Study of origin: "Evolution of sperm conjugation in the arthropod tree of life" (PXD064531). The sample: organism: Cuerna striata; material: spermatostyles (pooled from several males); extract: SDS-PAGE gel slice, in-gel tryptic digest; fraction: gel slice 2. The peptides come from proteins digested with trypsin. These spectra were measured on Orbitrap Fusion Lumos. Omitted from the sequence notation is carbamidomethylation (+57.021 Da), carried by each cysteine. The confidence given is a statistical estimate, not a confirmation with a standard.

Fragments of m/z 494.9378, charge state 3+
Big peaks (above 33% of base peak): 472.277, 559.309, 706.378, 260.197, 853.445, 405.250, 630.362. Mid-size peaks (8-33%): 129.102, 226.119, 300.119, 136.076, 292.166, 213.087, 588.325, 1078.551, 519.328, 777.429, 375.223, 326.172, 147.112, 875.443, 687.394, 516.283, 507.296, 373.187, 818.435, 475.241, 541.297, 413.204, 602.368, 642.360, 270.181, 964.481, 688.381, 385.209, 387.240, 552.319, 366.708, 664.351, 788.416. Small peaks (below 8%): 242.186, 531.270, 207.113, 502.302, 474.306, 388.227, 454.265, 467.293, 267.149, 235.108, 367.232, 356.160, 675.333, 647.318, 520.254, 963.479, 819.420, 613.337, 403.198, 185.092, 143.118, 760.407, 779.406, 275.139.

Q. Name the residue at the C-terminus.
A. It is lysine (K).

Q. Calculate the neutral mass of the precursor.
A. Computed: 1481.792 Da. Method: (m/z − 1.00728) × 3.

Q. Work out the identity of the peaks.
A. 147.11 y1; 260.20 y2; 375.22 y3; 472.28 y4; 559.31 y5; 706.38 y6; 853.45 y7; 1078.55 y9; 292.17 b2; 405.25 b3; 502.30 b4; 630.36 b5; 777.43 b6; 129.10 y1-H2O; 242.19 y2-H2O; 454.27 y4-H2O; 541.30 y5-H2O; 964.48 y8-NH3; 531.27 y9-NH3++; 275.14 b2-NH3; 387.24 b3-H2O; 388.23 b3-NH3; 613.34 b5-NH3; 760.41 b6-NH3; 474.31 a4; 602.37 a5; 185.09 int SP; 207.11 int FS-CO; 213.09 int PD; 226.12 int PQ; 235.11 int FS; 300.12 int SPD; 326.17 int PDL; 373.19 int PQF; 413.20 int SPDL; 520.25 int PQFF; 136.08 immonium Y

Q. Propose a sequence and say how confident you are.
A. YKIPQFFSPDLK [99%]

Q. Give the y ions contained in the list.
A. y1, y2, y3, y4, y5, y6, y7 and y9.